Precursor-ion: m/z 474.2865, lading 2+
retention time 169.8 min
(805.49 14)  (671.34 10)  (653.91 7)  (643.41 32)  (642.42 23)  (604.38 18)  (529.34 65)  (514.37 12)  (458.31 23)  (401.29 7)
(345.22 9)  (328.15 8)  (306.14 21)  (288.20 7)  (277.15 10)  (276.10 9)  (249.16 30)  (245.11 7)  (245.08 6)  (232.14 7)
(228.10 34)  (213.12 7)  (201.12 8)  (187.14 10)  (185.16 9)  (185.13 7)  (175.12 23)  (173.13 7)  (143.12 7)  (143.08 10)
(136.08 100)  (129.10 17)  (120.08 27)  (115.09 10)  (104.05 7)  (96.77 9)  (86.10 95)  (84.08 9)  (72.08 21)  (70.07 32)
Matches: {"AAYLALLGR": "confident, 99%"}
Modifications: none | Calculated mass: 946.5600 Da | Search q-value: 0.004
Ions assigned:
  175.12 y1+
  232.14 y2+
  345.22 y3+
  458.31 y4+
  529.34 y5+
  642.42 y6+
  805.49 y7+
  143.08 b2+
  306.14 b3+
  115.09 a2+
  185.13 internal LA
  249.16 internal YL-CO
  277.15 internal YL
  86.10 imm. L/I
  136.08 imm. Y

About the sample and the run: Sample details: organism: Synechococcus; treatment: cyanophage infection. Peptides were produced with trypsin as the protease. The peptide ions were fragmented by HCD; the mass spectrometer was Q Exactive.